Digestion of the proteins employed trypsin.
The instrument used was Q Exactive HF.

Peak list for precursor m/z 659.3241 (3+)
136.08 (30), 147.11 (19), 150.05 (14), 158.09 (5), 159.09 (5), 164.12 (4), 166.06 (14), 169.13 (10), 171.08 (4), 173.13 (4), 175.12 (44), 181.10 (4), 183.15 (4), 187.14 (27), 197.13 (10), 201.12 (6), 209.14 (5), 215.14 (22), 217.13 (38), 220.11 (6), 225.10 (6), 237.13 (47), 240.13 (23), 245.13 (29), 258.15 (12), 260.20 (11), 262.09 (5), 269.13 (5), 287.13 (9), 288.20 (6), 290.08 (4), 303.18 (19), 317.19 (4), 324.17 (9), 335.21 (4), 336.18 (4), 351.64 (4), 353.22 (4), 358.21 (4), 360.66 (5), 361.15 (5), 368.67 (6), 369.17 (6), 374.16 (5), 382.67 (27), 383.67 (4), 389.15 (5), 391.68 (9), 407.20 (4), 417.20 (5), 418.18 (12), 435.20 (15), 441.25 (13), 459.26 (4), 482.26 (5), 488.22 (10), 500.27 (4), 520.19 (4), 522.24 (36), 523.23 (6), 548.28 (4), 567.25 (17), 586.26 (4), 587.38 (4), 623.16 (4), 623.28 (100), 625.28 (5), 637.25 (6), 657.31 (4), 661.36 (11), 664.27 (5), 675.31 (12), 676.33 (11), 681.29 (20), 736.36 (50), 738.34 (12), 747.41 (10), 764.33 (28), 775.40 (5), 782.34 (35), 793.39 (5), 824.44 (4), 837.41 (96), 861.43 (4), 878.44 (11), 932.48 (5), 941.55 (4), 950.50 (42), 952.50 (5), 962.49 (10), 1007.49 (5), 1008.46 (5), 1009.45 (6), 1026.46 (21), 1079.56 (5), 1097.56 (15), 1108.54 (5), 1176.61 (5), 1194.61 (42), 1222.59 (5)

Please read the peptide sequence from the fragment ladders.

Precursor neutral mass is 1974.950 Da (m/z 659.3241, charge state 3+).

y-ion ladder, read starting at the C-terminus, from H2O plus a proton (19.018):
y1 175.12: +156.10 = R
y3 435.20: +260.08 = a gap that may be E + M (this step gives no order)
y4 522.24: +87.04 = S
y5 623.28: +101.04 = T
y6 736.36: +113.08 = L/I
y7 837.41: +101.05 = T
y8 950.50: +113.09 = L/I
y9 1097.56: +147.06 = F
y10 1194.61: +97.05 = P
From the final y ion to the full peptide (MH+): 781.35 = a gap that this step does not resolve

b ladder, starting at 1.007 for a proton, read from the N-terminus:
b2 237.13: +236.12 = a gap that may be H + V (this step gives no order)
b3 324.17: +87.04 = S
b5 567.25: +243.08 = a gap that may be D + Q, or E + N (this step gives no order)
b6 681.29: +114.04 = N
b7 782.34: +101.05 = T
b9 1026.46: +244.12 = a gap that may be F + P, or L/I + M (this step gives no order)

From these steps alone: <gap 236.12>S<gap 243.08>NTPFLTLTS<gap 260.08>R. L stands for leucine or isoleucine, which have the same mass.

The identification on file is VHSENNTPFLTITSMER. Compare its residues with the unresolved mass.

VH weighs 236.127, for the gap of 236.12.
EN weighs 243.086, for the gap of 243.08.
ME weighs 260.083, for the gap of 260.08.
Whole peptide: calculated 1974.947 Da, measured 1974.950.

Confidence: 99%
Ion assignments:
m/z 158.09: y1-NH3
m/z 175.12: y1
m/z 187.14: internal LT-CO
m/z 197.13: internal LT-H2O
m/z 209.14: a2
m/z 215.14: internal LT
m/z 217.13: internal PF-CO
m/z 225.10: internal HS
m/z 237.13: b2
m/z 245.13: internal PF
m/z 287.13: y2-NH3
m/z 324.17: b3
m/z 358.21: internal PFL
m/z 382.67: b7-H2O++
m/z 391.68: b7++
m/z 418.18: y3-NH3
m/z 435.20: y3
m/z 459.26: internal TPFL
m/z 522.24: y4
m/z 567.25: b5
m/z 623.28: y5
m/z 664.27: b6-NH3
m/z 681.29: b6
m/z 736.36: y6
m/z 764.33: b7-H2O
m/z 782.34: b7
m/z 837.41: y7
m/z 932.48: y8-H2O
m/z 950.50: y8
m/z 1008.46: b9-H2O
m/z 1009.45: b9-NH3
m/z 1026.46: b9
m/z 1079.56: y9-H2O
m/z 1097.56: y9
m/z 1176.61: y10-H2O
m/z 1194.61: y10
m/z 1222.59: b11-H2O